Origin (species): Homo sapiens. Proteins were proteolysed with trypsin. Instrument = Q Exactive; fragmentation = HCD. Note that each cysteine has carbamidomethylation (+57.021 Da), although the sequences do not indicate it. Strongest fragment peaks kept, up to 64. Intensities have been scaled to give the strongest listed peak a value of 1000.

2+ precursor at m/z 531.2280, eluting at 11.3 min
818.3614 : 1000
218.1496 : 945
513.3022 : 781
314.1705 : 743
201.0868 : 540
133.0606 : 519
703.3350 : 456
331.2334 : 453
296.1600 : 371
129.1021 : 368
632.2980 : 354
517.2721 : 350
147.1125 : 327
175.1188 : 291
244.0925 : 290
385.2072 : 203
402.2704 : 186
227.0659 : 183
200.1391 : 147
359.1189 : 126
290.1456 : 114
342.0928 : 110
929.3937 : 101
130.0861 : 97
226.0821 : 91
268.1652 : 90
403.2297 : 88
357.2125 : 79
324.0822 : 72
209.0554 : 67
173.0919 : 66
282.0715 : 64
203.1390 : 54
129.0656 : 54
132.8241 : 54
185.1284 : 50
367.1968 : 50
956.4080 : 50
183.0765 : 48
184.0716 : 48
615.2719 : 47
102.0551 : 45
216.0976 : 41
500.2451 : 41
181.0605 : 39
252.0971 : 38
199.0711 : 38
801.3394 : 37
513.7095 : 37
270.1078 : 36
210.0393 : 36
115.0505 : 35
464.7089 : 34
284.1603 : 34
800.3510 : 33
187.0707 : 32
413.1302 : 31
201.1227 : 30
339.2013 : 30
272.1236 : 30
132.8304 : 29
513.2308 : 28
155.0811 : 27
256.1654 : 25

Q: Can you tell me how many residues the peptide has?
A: Residues: 9.

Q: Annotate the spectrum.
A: 175.1188 [y_1 +R] | 290.1456 [y_2 +D] | 403.2297 [y_3 +L] | 517.2721 [y_4 +N] | 632.2980 [y_5 +D] | 703.3350 [y_6 +A] | 818.3614 [y_7 +D] | 244.0925 [b_2 +DQ] | 359.1189 [b_3 +D] | 500.2451 [y_4-17] | 615.2719 [y_5-17] | 800.3510 [y_7-18] | 801.3394 [y_7-17] | 929.3937 [y_8-17] | 464.7089 [y_8-18^2] | 226.0821 [b_2-18] | 227.0659 [b_2-17] | 342.0928 [b_3-17] | 413.1302 [b_4-17] | 216.0976 [a_2]

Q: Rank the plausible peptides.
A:
1. DQDADNLDR	0.99

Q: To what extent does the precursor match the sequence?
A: We calculate m/z 531.2283, so the error is -0.6 ppm.

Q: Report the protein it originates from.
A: Catenin alpha-3 (CTNNA3, Q9UI47), residues 527 to 535.

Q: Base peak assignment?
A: The signal at m/z 818.3614 is annotated y_7: the last 7 residues (DADNLDR), charge 1+.

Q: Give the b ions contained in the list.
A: b2 and b3.